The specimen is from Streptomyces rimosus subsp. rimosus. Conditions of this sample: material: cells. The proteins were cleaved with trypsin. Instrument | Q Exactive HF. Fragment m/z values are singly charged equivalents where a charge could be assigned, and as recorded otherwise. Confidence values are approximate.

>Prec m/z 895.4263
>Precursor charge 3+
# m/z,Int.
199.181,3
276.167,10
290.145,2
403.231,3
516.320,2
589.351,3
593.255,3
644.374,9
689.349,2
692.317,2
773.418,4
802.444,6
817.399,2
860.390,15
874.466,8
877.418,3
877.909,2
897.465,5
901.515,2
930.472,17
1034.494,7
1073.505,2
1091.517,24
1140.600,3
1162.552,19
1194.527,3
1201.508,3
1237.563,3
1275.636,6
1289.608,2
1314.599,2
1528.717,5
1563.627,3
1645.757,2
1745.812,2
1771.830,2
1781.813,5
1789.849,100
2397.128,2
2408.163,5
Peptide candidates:
* GIDSGYVGTGQTC[Carbamidomethyl]LLAGC[Carbamidomethyl]TEGAIIDR 0.90
Modifications: carbamidomethylation on C13 and carbamidomethylation on C18
Monoisotopic mass: 2683.2582 Da
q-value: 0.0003
Protein's organism: Streptomyces rimosus
Peak assignments:
y2	290.145
y3	403.231
y4	516.320
y6	644.374
y7	773.418
y8	874.466
y9	1034.494
y10	1091.517
y11	1162.552
y12	1275.636
b6	593.255
b7	692.317
y10-H2O	1073.505